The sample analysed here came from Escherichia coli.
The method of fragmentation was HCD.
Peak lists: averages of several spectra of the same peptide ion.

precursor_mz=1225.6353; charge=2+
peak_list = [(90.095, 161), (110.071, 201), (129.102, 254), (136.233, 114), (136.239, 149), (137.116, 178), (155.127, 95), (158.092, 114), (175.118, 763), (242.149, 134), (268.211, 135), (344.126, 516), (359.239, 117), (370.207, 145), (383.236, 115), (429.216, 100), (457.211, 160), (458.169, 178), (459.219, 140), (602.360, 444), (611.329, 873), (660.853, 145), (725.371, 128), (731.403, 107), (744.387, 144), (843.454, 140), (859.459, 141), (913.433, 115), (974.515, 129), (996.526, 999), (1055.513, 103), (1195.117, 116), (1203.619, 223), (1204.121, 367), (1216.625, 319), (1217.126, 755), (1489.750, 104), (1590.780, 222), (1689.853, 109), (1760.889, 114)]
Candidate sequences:
#1 KTNDTLAVTGEAFSRQESGVALR (0.90)
Modified residues: none
Elemental formula: C103H172N32O37
Calculated monoisotopic mass: 2449.2561 Da
Bonds covered: 10 of 22
Source protein: L-cystine-binding protein TcyJ (tcyJ, P0AEM9)
Residues: 207-229
Residues whose order the peaks leave open: K1-D4, T5-A7, T9-G10, A12-R15, S18-V20, A21-L22
Peak identities: [(996.526, "y19^2"), (175.118, "y1"), (1217.126, "prec-NH3^2"), (602.360, "y6"), (1216.625, "prec-H2O^2"), (1590.780, "y15-NH3"), (660.853, "y12^2"), (744.387, "b7"), (859.459, "y8"), (843.454, "b8"), (459.219, "b4"), (725.371, "y13^2"), (359.239, "y3"), (158.092, "y1-NH3"), (1760.889, "y17-NH3"), (1689.853, "y16-NH3"), (731.403, "y7")]